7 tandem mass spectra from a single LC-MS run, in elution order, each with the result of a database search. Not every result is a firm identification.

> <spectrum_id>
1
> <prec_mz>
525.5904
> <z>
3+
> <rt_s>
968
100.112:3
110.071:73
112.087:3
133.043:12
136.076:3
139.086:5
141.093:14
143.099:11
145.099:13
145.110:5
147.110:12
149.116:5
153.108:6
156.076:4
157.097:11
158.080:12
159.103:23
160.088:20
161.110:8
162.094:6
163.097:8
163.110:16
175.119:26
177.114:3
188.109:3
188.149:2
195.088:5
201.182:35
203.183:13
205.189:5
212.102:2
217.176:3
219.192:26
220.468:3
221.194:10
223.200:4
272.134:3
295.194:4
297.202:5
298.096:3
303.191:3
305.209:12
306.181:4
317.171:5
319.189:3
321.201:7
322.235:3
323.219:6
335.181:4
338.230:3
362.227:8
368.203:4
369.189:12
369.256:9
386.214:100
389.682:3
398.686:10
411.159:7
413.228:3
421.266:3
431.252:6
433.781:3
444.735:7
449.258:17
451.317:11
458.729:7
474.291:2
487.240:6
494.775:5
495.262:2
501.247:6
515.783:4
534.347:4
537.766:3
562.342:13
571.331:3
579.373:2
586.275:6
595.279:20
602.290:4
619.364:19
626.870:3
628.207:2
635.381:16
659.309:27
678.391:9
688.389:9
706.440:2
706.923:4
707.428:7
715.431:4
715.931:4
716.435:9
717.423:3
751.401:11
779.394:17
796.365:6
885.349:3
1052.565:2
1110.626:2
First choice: [+304.2054]-GSLGC[+57.0215]HGTDPNR, 99%
Peak assignments: 386.214 is y3, 110.071 is imm. H, 659.309 is y6, 175.119 is y1, 595.279 is b9++, 619.364 is b4, 779.394 is b5, 449.258 is b2, 562.342 is b3, 133.043 is imm. C(cam), 305.209 is tag ion, 369.189 is y3-NH3, 751.401 is a5, 398.686 is y7++, 362.227 is b1, 458.729 is b6++, 411.159 is int(HGTD), 431.252 is b2-H2O, 487.240 is b7++, 796.365 is y7, 586.275 is b9-H2O++, 501.247 is y4, 195.088 is int(HG), 602.290 is y5, 534.347 is a3, 368.203 is y3-H2O, 421.266 is a2, 537.766 is b8++, 272.134 is y2-NH3, 112.087 is imm. R-NH3, 298.096 is int(C[+57.0215]H), 389.682 is y7-H2O++, 212.102 is int(PN)

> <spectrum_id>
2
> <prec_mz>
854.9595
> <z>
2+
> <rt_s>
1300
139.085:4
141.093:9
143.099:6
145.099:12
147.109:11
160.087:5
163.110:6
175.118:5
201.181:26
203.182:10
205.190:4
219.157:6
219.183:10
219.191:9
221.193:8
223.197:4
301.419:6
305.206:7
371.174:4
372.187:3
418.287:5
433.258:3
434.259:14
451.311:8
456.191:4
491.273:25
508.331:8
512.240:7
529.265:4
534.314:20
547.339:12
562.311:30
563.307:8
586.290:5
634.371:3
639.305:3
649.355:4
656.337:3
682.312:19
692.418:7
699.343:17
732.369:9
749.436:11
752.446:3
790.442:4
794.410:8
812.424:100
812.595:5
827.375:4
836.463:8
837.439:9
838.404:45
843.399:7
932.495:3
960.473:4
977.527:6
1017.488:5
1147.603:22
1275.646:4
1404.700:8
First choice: [+304.2054]-EGAP[+15.9949]GPMGP[+15.9949]AGK[+304.2054], 75%; or other, 25%
Peak assignments: 562.311 is b3, 491.273 is b2, 1147.603 is y9, 534.314 is a3, 434.259 is b1, 749.436 is y5, 732.369 is b5, 508.331 is y2, 451.311 is y1, 692.418 is y4, 977.527 is y7, 1017.488 is b8, 1275.646 is y11, 960.473 is b7

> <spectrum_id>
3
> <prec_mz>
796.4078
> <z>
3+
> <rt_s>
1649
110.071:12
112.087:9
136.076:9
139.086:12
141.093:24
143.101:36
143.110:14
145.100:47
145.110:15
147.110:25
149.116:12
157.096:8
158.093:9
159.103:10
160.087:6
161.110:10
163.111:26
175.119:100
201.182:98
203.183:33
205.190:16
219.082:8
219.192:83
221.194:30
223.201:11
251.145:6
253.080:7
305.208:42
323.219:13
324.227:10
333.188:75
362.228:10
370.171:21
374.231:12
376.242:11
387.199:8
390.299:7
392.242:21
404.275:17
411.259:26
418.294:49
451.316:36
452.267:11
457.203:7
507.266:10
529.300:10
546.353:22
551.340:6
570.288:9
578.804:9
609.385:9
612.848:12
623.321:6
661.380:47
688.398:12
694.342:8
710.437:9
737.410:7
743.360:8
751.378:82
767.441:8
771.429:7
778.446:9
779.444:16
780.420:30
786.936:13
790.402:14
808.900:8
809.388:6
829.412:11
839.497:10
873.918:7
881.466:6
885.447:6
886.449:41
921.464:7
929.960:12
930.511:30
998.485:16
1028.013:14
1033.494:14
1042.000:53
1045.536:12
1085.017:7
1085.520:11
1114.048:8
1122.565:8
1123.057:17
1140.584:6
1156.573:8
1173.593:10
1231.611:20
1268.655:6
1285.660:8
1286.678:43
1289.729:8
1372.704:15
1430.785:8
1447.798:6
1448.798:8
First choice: [+304.2054]-SHLEN[+0.9840]NRPTFGPGQVDSAR, 90%; or [+304.2054]-SHLENN[+0.9840]RPTFGPGQVDSAR, 5%
Peak assignments, taking the likeliest candidate: 175.119 is y1, 751.378 is b10++, 333.188 is y3, 886.449 is b5, 392.242 is b1, 1231.611 is y12, 998.485 is y18++, 1033.494 is y10, 790.402 is precursor-H2O+++, 1028.013 is b16++, 929.960 is y17++, 110.071 is imm. H, 829.412 is y8, 529.300 is b2, 578.804 is b7++, 158.093 is y1-NH3, 112.087 is imm. R-NH3, 570.288 is b7-NH3++, 808.900 is y15++, 771.429 is b4

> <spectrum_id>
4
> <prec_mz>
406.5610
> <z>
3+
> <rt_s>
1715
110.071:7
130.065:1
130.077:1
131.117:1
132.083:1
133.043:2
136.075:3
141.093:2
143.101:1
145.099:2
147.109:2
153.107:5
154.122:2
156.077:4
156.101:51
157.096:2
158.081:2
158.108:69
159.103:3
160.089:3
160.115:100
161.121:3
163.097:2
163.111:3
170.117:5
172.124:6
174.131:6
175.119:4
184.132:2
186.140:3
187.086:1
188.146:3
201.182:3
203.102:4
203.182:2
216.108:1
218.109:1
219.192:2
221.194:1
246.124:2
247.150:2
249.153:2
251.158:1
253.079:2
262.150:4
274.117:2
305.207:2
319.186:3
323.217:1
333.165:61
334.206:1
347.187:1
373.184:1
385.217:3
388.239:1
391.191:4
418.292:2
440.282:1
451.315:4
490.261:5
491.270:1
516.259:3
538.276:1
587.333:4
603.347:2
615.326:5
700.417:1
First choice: IRDMVIVESR, 90%
Peak assignments: 490.261 is y4, 615.326 is b5, 262.150 is y2, 175.119 is y1, 391.191 is y3, 587.333 is a5, 516.259 is b4, 385.217 is b3, 603.347 is y5, 373.184 is y3-H2O

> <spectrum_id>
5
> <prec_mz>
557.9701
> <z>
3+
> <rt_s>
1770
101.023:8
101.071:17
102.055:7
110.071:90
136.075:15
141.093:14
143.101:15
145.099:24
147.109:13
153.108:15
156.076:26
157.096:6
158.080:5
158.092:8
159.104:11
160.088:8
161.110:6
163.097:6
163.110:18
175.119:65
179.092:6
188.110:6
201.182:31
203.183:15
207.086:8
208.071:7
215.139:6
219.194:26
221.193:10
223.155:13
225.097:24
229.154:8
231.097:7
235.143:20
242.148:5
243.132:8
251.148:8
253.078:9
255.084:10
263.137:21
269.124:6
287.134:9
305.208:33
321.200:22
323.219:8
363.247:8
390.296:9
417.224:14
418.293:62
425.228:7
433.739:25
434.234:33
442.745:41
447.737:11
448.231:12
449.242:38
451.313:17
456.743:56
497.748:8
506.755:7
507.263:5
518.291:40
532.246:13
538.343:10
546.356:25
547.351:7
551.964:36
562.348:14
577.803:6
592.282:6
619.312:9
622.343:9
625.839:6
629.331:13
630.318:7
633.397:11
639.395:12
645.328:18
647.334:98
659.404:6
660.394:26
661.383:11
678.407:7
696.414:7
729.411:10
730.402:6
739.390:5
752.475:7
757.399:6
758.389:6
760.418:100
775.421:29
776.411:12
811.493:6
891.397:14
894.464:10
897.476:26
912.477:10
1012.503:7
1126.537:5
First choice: [+304.2054]-LQNN[+0.9840]HIETLER, 98%
Peak assignments: 760.418 is y6, 647.334 is y5, 110.071 is imm. H, 175.119 is y1, 418.293 is b1, 456.743 is b5++, 518.291 is y4, 449.242 is y7++, 551.964 is precursor-H2O+++, 775.421 is b4, 660.394 is b3, 897.476 is y7, 546.356 is b2, 101.071 is imm. Q, 629.331 is y5-H2O, 223.155 is int(HI-CO), 448.231 is b5-NH3++, 447.737 is b5-H2O++, 894.464 is b5-H2O, 912.477 is b5, 287.134 is y2-NH3, 390.296 is a1, 158.092 is y1-NH3, 251.148 is int(HI), 243.132 is int(IE), 497.748 is y8-H2O++, 506.755 is y8++, 231.097 is int(ET), 1012.503 is y8, 102.055 is imm. E, 758.389 is b4-NH3, 577.803 is b7++, 215.139 is int(TL), 1126.537 is y9

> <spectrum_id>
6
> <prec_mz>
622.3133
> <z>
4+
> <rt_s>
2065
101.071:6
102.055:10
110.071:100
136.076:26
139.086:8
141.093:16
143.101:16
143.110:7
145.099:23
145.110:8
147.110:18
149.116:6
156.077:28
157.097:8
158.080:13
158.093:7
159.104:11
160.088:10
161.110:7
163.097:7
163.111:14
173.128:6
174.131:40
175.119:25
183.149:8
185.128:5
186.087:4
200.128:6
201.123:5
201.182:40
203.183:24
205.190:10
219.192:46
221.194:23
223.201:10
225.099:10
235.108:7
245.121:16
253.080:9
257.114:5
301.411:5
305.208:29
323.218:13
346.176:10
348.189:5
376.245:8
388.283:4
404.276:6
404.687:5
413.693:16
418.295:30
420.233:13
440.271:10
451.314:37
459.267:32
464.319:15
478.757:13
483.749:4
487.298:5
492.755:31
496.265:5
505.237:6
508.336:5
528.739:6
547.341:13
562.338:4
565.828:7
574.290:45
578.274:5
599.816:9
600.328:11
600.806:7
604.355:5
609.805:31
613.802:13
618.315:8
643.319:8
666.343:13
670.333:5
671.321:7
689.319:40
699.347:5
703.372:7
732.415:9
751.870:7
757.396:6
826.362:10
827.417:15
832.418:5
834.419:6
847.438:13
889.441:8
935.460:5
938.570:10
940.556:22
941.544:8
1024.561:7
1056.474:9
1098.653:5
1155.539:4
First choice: [+304.2054]-LEGQN[+0.9840]HYALVTEHN[+0.9840]DLGGGR, 98%
Peak assignments: 110.071 is imm. H, 574.290 is y6, 689.319 is y7, 459.267 is y5, 492.755 is b6++, 609.805 is b8++, 418.295 is b1, 136.076 is imm. Y, 175.119 is y1, 413.693 is y8++, 847.438 is b5, 666.343 is b9++, 547.341 is b2, 102.055 is imm. E, 1056.474 is y10, 732.415 is b4, 158.093 is y1-NH3, 600.806 is b8-H2O++, 671.321 is y7-H2O, 751.870 is y14++, 101.071 is imm. Q, 528.739 is y10++, 757.396 is b11-H2O++, 670.333 is y13++, 348.189 is int(YAL), 578.274 is y11++, 404.687 is y8-H2O++, 604.355 is b3, 1155.539 is y11, 483.749 is b6-H2O++

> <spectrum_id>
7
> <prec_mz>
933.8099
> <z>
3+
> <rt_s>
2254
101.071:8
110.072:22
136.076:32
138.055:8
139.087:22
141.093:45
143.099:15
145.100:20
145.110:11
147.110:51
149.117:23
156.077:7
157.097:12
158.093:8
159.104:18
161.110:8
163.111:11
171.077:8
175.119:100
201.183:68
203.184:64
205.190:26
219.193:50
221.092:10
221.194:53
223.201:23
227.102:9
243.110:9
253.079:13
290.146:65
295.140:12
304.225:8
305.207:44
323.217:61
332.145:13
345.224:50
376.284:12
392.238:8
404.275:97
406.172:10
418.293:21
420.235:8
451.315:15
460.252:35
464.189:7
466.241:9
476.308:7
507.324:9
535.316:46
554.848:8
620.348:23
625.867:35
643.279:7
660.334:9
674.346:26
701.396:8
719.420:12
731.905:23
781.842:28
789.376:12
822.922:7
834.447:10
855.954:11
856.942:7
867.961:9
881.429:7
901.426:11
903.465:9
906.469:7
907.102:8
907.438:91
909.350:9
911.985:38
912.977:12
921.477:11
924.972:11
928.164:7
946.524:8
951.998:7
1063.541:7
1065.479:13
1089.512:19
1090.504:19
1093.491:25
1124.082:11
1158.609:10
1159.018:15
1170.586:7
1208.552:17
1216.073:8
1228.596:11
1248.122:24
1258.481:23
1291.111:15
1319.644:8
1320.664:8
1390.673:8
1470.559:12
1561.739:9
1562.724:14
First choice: YGGQFPARPDNVK[+304.2054]FEDVDDVAR, 90%
Peak assignments: 175.119 is y1, 345.224 is y3, 460.252 is y4, 136.076 is imm. Y, 674.346 is y6, 1089.512 is b10, 1065.479 is y9, 789.376 is y7, 855.954 is y12++, 1124.082 is y17++, 406.172 is b4, 221.092 is b2, 867.961 is b13++, 101.071 is imm. Q, 158.093 is y1-NH3, 1063.541 is b16++, 1170.586 is b18++

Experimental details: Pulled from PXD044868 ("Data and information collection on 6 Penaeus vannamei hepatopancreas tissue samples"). The specimen is from Penaeus vannamei. Recorded for this sample: material: hepatopancreas; treatment: white spot syndrome virus infection; time: 12 h post infection. Cleaved with trypsin. The instrument in this experiment was Q Exactive HF.